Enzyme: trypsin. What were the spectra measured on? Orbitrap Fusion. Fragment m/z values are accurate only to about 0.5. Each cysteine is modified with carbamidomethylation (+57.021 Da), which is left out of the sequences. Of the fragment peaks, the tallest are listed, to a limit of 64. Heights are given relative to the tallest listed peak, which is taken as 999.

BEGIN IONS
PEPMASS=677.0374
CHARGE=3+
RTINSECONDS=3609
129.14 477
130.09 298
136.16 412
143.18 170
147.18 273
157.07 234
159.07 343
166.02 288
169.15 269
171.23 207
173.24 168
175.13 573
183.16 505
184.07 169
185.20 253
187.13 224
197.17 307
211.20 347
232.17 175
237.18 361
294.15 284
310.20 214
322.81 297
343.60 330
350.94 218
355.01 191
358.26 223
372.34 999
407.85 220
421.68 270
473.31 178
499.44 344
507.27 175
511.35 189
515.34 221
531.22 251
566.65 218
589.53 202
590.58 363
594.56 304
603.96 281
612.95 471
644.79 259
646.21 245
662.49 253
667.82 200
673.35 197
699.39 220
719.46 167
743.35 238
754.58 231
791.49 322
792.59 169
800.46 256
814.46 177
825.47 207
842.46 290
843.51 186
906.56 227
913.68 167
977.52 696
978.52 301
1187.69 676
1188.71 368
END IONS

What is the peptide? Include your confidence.
VHGVVGHGVPIADEFVQIR (0.99)

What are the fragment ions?
175.13 y(1) | 515.34 y(4) | 662.49 y(5) | 791.49 y(6) | 906.56 y(7) | 977.52 y(8) | 1187.69 y(10) | 594.56 y(10)(2+) | 237.18 b(2) | 294.15 b(3) | 197.17 b(4)(2+) | 343.60 b(7)(2+) | 743.35 b(8) | 372.34 b(8)(2+) | 842.46 b(9) | 421.68 b(9)(2+) | 792.59 y(6) M+1 | 843.51 b(9) M+1 | 978.52 y(8) M+1 | 1188.71 y(10) M+1

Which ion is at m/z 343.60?
m/z 343.60: b(7)(2+), the first 7 residues (VHGVVGH), charge 2+.

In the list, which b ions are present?
b2, b3, b4, b7, b8 and b9.

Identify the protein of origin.
Oxidoreductase alpha (Molybdopterin) subunit (MSMEI_4549, I7FQI9), residues 280 to 298 (not unique: other genes encoding it, 1).